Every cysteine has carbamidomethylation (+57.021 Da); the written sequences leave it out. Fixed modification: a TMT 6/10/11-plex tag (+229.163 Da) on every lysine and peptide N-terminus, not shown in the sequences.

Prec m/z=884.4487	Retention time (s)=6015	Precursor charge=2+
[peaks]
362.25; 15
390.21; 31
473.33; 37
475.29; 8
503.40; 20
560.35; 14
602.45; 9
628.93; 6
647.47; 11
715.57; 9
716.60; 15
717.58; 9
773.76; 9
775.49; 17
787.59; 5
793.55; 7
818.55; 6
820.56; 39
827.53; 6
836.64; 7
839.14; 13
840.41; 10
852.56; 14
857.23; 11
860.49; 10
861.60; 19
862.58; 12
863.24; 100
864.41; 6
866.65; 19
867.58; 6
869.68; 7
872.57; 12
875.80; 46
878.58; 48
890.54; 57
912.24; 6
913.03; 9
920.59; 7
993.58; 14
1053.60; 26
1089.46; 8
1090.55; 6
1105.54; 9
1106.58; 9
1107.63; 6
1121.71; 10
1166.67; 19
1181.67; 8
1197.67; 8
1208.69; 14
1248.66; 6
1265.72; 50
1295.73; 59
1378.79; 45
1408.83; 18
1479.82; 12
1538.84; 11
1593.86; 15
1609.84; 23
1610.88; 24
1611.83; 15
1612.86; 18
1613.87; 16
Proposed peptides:
1. CLGSQDYLELANR [99%]
Calculated mass: 1766.8824 Da; Intensity explained: 58%; Backbone bonds with an ion: 12 of 12; Protein: S phase cyclin A-associated protein in the endoplasmic reticulum (SCAPER, Q9BY12); Residues: 1369-1381; Protein's organism: Homo sapiens; Measured neutral mass: 1766.883 Da
Ion assignments:
- 1295.73: b9
- 890.54: b6
- 1265.72: y11
- 878.58: y7
- 875.80: prec-H2O^2
- 1378.79: y12
- 473.33: y4
- 390.21: b1
- 1053.60: b7
- 503.40: b2
- 861.60: y7-NH3
- 1166.67: b8
- 1408.83: b10
- 775.49: b5
- 1593.86: b12
- 362.25: a1
- 560.35: b3
- 1208.69: y10
- 993.58: y8
- 1479.82: b11
- 872.57: b6-H2O
- 862.58: y7-NH3 isotope
- 647.47: b4
- 860.49: y7-H2O
- 1121.71: y9
- 602.45: y5
- 715.57: y6
- 475.29: a2
- 1248.66: y11-NH3

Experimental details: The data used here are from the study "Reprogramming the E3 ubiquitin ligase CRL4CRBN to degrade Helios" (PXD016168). This sample is of Homo sapiens origin. Conditions of this sample: run type: fraction series; strain: Jurkat; material: cells; health: T-cell acute lymphoblastic leukemia cell line; time: 4 hours; tmt channels: vehicle (DMSO) x3, ALV1 1 µM, ALV2 1 µM; fraction: 16. Proteolysis: trypsin. Spectra were acquired by CID fragmentation; the instrument was Orbitrap Fusion Lumos. Fragment m/z values are accurate only to about 0.5.